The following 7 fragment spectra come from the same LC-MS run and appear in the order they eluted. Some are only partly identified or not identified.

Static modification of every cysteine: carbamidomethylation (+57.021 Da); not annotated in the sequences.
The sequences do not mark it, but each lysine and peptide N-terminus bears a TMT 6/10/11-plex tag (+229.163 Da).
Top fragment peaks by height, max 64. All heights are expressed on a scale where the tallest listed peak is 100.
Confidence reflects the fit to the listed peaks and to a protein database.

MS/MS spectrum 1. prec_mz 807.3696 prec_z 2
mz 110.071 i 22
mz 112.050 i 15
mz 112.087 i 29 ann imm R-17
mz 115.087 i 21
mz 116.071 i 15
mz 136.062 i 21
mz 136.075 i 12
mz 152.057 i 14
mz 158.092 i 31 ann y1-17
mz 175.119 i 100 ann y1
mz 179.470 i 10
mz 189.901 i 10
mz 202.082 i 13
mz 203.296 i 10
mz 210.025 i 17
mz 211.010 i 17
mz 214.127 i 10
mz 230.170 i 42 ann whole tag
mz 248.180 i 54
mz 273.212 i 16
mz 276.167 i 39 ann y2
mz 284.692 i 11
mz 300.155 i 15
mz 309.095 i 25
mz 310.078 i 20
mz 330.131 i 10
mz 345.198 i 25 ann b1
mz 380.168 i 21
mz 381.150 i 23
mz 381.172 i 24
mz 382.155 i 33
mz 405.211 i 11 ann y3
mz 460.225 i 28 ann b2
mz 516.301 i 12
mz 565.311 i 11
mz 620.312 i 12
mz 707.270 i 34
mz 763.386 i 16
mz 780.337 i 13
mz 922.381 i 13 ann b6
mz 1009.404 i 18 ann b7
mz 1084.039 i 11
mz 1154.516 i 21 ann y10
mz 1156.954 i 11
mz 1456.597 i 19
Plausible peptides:
1. DDSTCNSTVETR (near certain)

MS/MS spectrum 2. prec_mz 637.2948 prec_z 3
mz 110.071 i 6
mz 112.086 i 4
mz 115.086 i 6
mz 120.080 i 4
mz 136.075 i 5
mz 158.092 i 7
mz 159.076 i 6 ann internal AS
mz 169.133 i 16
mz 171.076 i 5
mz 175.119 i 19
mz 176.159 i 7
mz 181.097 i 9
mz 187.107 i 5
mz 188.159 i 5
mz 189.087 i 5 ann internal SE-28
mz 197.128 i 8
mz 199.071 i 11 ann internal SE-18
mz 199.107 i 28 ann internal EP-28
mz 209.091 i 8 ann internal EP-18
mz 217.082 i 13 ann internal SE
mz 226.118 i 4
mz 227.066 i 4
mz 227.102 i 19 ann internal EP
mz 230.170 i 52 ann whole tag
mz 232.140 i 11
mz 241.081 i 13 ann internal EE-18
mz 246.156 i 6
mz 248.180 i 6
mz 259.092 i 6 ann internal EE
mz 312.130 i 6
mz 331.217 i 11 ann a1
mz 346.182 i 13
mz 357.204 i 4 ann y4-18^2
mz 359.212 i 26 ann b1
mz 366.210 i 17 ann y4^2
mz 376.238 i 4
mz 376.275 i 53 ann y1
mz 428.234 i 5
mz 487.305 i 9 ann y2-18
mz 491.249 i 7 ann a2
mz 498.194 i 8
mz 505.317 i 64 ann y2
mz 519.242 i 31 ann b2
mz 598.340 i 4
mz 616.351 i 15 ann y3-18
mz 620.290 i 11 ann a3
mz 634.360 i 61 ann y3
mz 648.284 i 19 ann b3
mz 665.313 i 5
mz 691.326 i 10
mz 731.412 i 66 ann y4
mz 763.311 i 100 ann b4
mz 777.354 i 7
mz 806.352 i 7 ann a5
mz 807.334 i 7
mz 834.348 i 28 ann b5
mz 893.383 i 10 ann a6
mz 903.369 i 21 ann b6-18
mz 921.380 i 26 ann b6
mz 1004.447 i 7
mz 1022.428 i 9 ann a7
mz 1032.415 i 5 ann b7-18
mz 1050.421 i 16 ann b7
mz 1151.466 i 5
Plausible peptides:
1. ECEDASEEPEEK (near certain)

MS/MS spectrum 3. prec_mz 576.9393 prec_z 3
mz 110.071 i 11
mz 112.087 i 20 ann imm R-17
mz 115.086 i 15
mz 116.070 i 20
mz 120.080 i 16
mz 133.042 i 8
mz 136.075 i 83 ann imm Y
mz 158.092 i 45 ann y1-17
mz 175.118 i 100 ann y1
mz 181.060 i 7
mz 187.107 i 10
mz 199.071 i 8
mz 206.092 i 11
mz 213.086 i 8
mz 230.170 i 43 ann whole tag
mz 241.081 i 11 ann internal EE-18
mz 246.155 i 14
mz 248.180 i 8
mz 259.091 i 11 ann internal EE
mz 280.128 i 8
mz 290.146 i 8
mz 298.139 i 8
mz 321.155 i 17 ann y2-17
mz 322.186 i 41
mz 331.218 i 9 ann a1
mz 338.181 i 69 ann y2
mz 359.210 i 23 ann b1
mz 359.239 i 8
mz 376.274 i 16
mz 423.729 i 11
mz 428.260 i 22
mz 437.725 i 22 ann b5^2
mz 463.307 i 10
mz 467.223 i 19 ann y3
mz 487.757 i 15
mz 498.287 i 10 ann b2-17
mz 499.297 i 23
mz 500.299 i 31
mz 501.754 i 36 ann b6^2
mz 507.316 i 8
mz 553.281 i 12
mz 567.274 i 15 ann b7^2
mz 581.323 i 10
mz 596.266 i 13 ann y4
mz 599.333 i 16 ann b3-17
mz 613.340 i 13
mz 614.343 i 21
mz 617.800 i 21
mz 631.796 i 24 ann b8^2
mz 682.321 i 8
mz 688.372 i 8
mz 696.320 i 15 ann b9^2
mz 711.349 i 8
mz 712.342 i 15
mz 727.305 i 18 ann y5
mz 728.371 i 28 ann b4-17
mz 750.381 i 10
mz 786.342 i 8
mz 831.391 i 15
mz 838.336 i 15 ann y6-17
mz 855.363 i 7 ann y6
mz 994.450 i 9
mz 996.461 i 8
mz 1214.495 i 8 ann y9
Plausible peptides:
1. ERTEEQMEEYR (near certain)

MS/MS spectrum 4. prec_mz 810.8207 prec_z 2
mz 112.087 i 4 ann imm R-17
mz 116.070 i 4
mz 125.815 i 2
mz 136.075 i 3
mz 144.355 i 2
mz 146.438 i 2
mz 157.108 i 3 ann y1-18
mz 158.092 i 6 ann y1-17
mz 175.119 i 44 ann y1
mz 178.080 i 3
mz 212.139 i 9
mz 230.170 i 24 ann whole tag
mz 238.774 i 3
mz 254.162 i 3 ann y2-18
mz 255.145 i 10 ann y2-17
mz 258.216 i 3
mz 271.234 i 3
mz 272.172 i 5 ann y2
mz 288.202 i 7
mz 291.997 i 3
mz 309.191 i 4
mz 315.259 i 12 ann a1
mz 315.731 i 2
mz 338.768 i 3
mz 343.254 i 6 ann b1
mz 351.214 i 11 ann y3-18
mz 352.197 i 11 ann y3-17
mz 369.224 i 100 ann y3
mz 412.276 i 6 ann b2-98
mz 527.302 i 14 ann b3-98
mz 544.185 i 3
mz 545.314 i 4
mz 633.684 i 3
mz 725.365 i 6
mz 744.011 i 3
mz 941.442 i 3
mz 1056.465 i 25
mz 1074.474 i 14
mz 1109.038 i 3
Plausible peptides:
1. IS[Phospho]DSES[Phospho]EDPPR (toss-up)
2. IS[Phospho]DS[Phospho]ESEDPPR (long shot)
3. ISDS[Phospho]ES[Phospho]EDPPR (long shot)
These differ only in where the modification sits.

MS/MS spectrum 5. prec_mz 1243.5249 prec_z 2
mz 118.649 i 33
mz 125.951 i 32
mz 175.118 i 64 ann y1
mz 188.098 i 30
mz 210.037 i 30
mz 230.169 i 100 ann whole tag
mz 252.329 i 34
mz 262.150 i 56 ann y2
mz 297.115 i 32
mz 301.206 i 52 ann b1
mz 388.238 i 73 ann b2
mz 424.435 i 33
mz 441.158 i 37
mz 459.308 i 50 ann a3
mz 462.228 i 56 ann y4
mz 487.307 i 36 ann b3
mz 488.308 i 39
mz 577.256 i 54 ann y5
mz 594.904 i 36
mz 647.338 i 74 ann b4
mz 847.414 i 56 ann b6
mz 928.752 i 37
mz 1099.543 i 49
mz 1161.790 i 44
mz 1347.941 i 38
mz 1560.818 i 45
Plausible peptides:
1. ASVCAEAYNPDEEEDDAESR (very likely)

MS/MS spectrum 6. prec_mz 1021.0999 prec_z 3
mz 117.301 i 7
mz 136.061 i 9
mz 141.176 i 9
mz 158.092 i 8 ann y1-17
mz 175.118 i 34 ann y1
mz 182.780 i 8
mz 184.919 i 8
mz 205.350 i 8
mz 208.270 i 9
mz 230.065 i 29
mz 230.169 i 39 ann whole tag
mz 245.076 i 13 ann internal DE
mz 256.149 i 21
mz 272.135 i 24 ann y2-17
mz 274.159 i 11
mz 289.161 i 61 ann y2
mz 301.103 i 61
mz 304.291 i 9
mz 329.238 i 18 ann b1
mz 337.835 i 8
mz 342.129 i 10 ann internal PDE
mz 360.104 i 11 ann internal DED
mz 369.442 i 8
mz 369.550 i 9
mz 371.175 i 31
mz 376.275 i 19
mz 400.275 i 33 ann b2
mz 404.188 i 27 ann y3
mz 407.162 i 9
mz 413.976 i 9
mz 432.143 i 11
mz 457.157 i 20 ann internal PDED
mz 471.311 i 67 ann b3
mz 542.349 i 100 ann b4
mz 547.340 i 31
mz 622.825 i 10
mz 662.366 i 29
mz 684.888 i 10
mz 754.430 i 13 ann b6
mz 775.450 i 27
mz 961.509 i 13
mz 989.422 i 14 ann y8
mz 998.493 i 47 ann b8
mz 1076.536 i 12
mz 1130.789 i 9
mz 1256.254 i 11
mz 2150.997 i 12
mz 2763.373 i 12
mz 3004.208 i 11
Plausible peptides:
1. VAAAPDEDLDGDDEDDAEDENNIDNR (very likely)

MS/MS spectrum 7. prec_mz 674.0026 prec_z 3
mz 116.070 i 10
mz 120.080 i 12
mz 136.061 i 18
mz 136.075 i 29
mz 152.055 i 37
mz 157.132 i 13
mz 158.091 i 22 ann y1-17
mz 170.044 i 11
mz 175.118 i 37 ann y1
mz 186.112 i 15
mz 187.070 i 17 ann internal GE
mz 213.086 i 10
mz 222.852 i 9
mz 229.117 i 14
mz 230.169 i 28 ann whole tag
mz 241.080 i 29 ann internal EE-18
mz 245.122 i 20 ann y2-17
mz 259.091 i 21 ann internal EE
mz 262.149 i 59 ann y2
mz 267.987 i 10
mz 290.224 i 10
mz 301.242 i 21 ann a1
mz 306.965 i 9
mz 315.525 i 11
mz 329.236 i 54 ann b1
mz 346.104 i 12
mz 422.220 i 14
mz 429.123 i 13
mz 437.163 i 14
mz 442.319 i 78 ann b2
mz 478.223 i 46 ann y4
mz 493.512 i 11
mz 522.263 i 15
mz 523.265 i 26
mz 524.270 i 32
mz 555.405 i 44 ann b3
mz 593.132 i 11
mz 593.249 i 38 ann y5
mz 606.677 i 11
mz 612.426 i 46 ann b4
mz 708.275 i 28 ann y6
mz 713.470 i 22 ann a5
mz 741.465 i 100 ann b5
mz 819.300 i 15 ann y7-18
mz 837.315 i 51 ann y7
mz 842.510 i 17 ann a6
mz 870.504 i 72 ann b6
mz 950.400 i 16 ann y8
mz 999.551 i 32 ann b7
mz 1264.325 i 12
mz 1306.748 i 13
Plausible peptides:
1. VLLGEEEALEDDSESR (near certain)

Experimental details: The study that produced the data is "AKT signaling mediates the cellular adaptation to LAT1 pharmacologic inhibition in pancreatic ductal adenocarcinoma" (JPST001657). Sample source (organism): Homo sapiens. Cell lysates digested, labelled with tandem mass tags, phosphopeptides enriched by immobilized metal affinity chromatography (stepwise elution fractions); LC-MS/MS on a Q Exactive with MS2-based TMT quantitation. Conditions of this sample: strain: MIA PaCa-2; material: cells. Protein digestion was performed with trypsin. MS/MS acquired on Q Exactive.